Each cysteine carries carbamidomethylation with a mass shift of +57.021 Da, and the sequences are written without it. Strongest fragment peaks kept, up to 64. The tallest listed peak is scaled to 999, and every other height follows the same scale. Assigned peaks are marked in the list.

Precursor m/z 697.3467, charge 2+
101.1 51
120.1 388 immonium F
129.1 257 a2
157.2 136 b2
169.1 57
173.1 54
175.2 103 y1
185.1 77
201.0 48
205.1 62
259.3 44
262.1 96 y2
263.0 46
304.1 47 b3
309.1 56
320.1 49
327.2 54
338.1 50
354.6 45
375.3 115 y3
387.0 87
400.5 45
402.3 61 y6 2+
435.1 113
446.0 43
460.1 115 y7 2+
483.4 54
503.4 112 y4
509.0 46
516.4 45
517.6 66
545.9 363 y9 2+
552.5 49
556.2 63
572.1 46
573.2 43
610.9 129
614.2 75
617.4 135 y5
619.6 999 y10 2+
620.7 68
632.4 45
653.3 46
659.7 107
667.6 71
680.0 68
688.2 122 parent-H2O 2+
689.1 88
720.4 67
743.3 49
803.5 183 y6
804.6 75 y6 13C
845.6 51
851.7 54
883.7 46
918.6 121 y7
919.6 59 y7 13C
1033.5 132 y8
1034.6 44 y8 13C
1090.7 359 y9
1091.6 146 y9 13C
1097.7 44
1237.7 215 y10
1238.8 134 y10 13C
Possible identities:
1. GVFGDDWNKISR (confidence 0.99)
Formula: C62H92N18O19
Calculated monoisotopic mass: 1392.6786 Da
Precursor mass error: +0.2 ppm
Intensity explained: 65%
Cleavages seen: 10 of 11
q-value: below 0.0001
Protein: Alpha-1,4 glucan phosphorylase (TGME49_310670, S8EYF4)
Protein positions: 458-469
Taxon: Toxoplasma gondii
Neutral mass: 1392.679 Da
Order not fixed by the main ion series: G1-V2

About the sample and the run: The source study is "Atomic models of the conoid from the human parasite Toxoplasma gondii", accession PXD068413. The material is from Toxoplasma gondii. Cleavage enzyme: trypsin. Data were collected on Orbitrap Eclipse. Low-resolution MS/MS; allow 0.5 m/z on fragment masses.